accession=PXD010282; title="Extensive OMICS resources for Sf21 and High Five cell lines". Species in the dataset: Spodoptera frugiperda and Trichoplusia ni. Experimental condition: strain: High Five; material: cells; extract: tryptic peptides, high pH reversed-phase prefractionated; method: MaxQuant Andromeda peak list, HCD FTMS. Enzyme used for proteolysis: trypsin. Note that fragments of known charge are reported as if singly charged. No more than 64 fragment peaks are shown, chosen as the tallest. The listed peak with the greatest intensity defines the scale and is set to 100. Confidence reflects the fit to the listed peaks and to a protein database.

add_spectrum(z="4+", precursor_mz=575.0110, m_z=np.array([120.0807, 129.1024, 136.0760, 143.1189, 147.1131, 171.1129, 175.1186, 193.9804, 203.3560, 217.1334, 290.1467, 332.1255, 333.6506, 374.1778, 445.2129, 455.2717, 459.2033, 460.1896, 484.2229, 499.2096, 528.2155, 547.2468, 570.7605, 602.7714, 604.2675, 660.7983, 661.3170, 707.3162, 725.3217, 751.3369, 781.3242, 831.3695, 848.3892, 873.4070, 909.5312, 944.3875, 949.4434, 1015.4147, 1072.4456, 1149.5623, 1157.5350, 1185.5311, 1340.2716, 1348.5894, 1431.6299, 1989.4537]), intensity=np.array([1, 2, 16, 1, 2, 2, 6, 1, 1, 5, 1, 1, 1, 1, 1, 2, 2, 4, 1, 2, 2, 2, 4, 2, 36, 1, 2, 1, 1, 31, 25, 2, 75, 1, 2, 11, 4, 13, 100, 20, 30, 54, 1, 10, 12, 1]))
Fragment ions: F immonium (120.0807), Y immonium (136.0760), int(GL-CO) (143.1189), int(GL) (171.1129), y1+ (175.1186), y2+ (290.1467), b5++ (333.6506), b8-H2O++ (499.2096), b9-NH3++ (528.2155), y4+ (547.2468), prec-NH3++++ (570.7605), y5+ (604.2675), b12++ (725.3217), y6+ (751.3369), b6+ (781.3242), y7-NH3+ (831.3695), y7+ (848.3892), b7+ (944.3875), y8+ (949.4434), b8+ (1015.4147), b9+ (1072.4456), a10+ (1157.5350), b10+ (1185.5311), b11+ (1348.5894), b12-H2O+ (1431.6299)
Top hit: REENHDYAGLYTPFGQEDR (prob. 99%)
Modifications: none
Cleavages seen: 13 of 18
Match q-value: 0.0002
Neutral mass: 2296.015 Da